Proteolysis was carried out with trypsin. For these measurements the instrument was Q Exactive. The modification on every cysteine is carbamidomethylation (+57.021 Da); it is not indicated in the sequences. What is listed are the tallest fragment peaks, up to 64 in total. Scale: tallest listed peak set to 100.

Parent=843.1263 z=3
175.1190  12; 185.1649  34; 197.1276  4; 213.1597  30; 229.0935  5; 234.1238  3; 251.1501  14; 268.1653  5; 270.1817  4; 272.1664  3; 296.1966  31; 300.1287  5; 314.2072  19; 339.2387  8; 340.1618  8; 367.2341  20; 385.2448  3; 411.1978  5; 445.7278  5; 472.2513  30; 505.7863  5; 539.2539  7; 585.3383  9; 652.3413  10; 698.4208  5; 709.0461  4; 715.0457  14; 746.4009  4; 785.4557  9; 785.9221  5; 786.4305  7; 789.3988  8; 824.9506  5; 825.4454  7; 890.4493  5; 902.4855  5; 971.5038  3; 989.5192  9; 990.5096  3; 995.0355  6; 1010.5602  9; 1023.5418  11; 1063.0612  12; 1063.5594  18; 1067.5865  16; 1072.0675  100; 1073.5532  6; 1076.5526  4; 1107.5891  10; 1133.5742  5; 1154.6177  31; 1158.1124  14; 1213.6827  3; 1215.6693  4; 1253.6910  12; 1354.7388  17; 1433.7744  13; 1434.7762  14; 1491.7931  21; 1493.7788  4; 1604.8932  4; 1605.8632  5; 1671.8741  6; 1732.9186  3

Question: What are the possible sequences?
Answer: VLTAPGGQAGAIHTVSGPQSLLPAER
Confidence: firm, 99%
Also possible: none close

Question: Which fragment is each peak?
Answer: y1 = 175.1190 | y4 = 472.2513 | y5 = 585.3383 | y6 = 698.4208 | y7 = 785.4557 | y9 = 1010.5602 | y9 2+ = 505.7863 | y10 = 1067.5865 | y11 = 1154.6177 | y12 = 1253.6910 | y13 = 1354.7388 | y14 = 1491.7931 | y14 2+ = 746.4009 | y15 = 1604.8932 | y17 = 1732.9186 | y18 2+ = 902.4855 | y20 2+ = 995.0355 | y21 2+ = 1023.5418 | y22 2+ = 1072.0675 | y23 2+ = 1107.5891 | y24 2+ = 1158.1124 | b2 = 213.1597 | b3 = 314.2072 | b4 = 385.2448 | y22-H2O 2+ = 1063.0612 | y22-NH3 2+ = 1063.5594 | b3-H2O = 296.1966 | b4-H2O = 367.2341 | a2 = 185.1649 | int(IH) = 251.1501 | int(PGGQ) = 340.1618 | int(PGGQA) = 411.1978